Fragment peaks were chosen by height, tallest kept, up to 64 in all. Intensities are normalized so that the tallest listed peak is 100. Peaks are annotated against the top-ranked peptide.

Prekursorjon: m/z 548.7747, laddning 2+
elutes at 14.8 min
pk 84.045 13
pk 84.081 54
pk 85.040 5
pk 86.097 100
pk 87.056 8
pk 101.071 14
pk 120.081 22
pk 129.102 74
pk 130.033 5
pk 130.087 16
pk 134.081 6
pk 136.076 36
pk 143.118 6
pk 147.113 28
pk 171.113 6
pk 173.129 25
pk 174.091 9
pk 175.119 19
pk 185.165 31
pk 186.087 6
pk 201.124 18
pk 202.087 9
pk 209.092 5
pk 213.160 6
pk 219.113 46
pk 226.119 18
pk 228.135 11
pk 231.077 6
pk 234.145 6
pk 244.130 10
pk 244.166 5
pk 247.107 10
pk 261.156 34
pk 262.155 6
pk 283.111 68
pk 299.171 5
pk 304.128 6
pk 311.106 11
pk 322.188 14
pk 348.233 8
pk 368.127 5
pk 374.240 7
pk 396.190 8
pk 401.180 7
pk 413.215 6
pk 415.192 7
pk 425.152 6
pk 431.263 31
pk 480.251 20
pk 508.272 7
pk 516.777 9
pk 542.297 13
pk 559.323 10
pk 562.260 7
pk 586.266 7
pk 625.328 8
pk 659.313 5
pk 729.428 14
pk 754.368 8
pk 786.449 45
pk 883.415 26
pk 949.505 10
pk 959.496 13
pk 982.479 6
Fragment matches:
84.045: immonium Q-17
84.081: immonium K-17
86.097: immonium L/I
87.056: immonium N
101.071: immonium Q
129.102: y1-18
130.087: y1-17
136.076: immonium Y
143.118: int GL-28
147.113: y1
171.113: int GL
186.087: int QG
228.135: int LN
244.130: y2-17
247.107: b2-64
261.156: y2
283.111: a2
299.171: int GLQ
304.128: b3-64
311.106: b2
368.127: b3
374.240: y3
413.215: int QGLN
425.152: b4
431.263: y4
516.777: precursor-64^2
542.297: y5-17
559.323: y5
659.313: b7-64
729.428: y7
786.449: y8
949.505: y9
Proposed peptide: M[+15.9949]YGGLQGLNK [0.99]
Elemental formula: C47H77N13O15S | Share of listed intensity explained: 63% | Backbone bonds with an ion: 9 of 9 | Precursor neutral mass: 1095.535 Da

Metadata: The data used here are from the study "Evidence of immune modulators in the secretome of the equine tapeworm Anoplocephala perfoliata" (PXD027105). Sample conditions: organism: Anoplocephala perfoliata; material: excretory-secretory products (culture supernatant of adult worms); medium: supplemented DMEM; time: 5 h in vitro maintenance. For digestion, trypsin was used. Source instrument: Q Exactive HF.